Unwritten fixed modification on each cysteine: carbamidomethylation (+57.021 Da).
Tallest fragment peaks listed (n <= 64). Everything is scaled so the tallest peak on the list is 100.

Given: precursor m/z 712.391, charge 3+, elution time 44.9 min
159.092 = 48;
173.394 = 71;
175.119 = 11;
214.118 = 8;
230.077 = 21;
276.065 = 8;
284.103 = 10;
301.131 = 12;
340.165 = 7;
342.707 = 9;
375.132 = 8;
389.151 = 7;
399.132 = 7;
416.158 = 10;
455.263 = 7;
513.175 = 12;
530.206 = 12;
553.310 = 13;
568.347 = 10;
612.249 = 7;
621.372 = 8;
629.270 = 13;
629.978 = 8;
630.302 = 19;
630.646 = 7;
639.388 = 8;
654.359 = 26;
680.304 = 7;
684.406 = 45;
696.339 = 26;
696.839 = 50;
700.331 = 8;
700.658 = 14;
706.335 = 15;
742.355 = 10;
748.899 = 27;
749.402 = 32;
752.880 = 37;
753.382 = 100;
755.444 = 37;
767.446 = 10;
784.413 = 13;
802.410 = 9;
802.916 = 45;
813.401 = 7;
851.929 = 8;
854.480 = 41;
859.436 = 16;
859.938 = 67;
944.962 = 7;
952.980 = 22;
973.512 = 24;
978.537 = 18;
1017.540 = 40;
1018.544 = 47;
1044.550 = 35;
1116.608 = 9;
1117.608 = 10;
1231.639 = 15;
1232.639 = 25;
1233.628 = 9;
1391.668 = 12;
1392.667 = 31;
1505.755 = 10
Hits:
* GGVGLALAPGGQIAW[Dioxidation]APVIAER	0.40
* something unlisted	0.60
Precursor neutral mass: 2134.151 Da
Peaks accounted for: 159.09 is imm. W, 175.12 is y1, 214.12 is b3, 340.17 is internal PGGQ, 342.71 is y6++, 455.26 is b6, 568.35 is b7, 621.37 is b8-H2O, 639.39 is b8, 684.41 is y6, 748.90 is y14++, 749.40 is y14++ M+1, 755.44 is y7, 784.41 is y15++, 973.51 is y8, 978.54 is b12, 1044.55 is y9

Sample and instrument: The sample derives from Ferrimicrobium acidiphilum DSM 19497. The sample: run type: fraction series; strain: DSM 19497; material: cells; fraction: basic reverse phase fraction 02. Peptides were produced with trypsin as the protease. The peptide ions were fragmented by HCD; the mass spectrometer was Orbitrap Fusion.